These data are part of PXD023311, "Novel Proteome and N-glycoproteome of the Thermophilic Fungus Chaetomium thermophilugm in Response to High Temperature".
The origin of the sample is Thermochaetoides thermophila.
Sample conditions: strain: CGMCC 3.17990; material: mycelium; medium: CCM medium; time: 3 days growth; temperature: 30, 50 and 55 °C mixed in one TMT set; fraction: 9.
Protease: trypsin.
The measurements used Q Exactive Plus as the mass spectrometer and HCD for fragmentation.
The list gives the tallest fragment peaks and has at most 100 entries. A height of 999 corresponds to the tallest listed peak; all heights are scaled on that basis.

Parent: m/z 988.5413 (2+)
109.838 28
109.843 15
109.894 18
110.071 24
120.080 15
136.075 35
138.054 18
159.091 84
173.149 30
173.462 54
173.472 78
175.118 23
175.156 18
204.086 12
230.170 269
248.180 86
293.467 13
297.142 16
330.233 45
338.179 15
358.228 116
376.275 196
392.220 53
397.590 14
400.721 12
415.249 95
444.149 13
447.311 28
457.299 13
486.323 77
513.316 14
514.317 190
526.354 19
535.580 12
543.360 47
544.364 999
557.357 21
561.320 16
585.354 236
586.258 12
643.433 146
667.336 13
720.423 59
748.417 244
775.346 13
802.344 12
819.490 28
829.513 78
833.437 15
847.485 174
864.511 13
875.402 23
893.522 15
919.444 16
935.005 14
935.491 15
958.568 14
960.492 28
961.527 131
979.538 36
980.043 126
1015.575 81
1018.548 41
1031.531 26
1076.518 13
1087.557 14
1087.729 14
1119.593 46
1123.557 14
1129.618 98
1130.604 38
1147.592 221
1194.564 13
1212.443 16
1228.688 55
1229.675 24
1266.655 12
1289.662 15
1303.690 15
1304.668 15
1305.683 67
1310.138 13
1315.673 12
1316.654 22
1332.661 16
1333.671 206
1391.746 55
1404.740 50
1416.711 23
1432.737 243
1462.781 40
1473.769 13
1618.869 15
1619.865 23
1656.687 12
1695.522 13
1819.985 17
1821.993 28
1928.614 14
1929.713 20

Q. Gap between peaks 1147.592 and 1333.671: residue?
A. The peaks are 186.079 apart, matching tryptophan (W) with residue mass 186.079.

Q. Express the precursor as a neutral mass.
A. In daltons, 1975.068, from (m/z − 1.00728) × 2.

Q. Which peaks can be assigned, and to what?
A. y3 = 544.364, cleaved tag = 230.170, b5 = 748.417, b11 = 1432.737, b4 = 585.354, b9 = 1147.592, b10 = 1333.671, y1 = 376.275, b3 = 514.317, b6 = 847.485, y4 = 643.433, b7 = 961.527, prec-NH3++ = 980.043, b1 = 358.228, y8 = 1129.618, b2 = 415.249, W immonium = 159.091, y7 = 1015.575, y5 = 829.513, a3 = 486.323, a10 = 1305.683, a5 = 720.423, y9 = 1228.688, y10 = 1391.746, a11 = 1404.740, a9 = 1119.593, a1 = 330.233, b8 = 1018.548, y11 = 1462.781, prec-H2O++ = 979.538, Y immonium = 136.075, a6 = 819.490, y2 = 447.311, y13 iso1 = 1619.865, b10-NH3 = 1316.654, a4 = 557.357, y3-H2O = 526.354, y13 = 1618.869

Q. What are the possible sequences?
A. [TMT6plex]-QGVAYVNGEWVPAK[TMT6plex] (0.90)

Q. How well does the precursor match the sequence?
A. Calculated m/z 988.5539 implies an error of -12.8 ppm.